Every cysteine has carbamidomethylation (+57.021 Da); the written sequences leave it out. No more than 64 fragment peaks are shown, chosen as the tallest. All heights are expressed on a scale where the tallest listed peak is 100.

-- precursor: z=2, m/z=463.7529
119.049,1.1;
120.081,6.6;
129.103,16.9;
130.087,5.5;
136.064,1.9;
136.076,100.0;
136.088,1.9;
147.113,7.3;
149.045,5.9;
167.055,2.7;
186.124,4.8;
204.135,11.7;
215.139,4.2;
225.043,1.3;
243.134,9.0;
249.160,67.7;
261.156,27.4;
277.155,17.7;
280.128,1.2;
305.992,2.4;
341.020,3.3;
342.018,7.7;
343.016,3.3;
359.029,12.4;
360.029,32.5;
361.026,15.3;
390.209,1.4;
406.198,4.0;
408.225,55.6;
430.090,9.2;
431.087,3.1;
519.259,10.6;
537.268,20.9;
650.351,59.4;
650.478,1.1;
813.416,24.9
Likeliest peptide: LYLEFGGK, 99%
Theoretical neutral mass: 925.4909 Da | Bonds covered: 7 of 7 | Taxon: Clostridioides difficile | Observed mass: 925.491 Da | Order not shown by the fragments: none
Interpreted peaks: {"y(1)": 147.11, "y(2)": 204.14, "y(3)": 261.16, "y(4)": 408.23, "y(5)": 537.27, "y(6)": 650.35, "y(7)": 813.42, "b(2)": 277.16, "y(1)-H2O": 129.10, "y(1)-NH3": 130.09, "y(2)-H2O": 186.12, "y(5)-H2O": 519.26, "a(2)": 249.16, "int(LE-CO)": 215.14, "int(LE)": 243.13, "int(YLE)": 406.20, "imm. F": 120.08, "imm. Y": 136.08}

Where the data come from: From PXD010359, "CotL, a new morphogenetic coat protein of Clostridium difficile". Derived from Clostridioides difficile 630. For digestion, trypsin was used. Fragment spectra were generated by HCD and measured on Q Exactive HF.